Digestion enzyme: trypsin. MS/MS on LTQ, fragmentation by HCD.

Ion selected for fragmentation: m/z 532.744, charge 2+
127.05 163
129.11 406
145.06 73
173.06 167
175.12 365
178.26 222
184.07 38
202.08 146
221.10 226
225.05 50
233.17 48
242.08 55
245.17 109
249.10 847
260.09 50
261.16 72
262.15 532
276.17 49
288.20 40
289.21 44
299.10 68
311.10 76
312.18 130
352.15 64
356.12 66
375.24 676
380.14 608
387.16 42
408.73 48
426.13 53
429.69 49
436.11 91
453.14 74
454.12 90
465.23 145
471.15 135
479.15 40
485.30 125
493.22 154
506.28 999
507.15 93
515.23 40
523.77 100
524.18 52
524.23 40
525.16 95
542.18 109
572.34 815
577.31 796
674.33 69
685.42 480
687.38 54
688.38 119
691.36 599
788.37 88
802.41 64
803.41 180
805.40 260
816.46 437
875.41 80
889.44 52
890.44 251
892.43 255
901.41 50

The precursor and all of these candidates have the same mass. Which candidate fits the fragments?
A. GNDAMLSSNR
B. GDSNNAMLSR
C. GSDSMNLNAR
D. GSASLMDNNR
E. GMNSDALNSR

Selected: B, GDSNNAMLSR.

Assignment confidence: 99%
Annotation:
145.06 a2
173.06 b2
175.12 y1
184.07 internal-SN-H2O
202.08 internal-SN
242.08 b3-H2O
260.09 b3
262.15 y2
356.12 b4-H2O
375.24 y3
387.16 internal-SNNA
471.15 b5-NH3
506.28 y4
524.23 prec-NH3++
542.18 b6-NH3
577.31 y5
674.33 y6-NH3
691.36 y6
788.37 y7-NH3
805.40 y7
875.41 y8-NH3
892.43 y8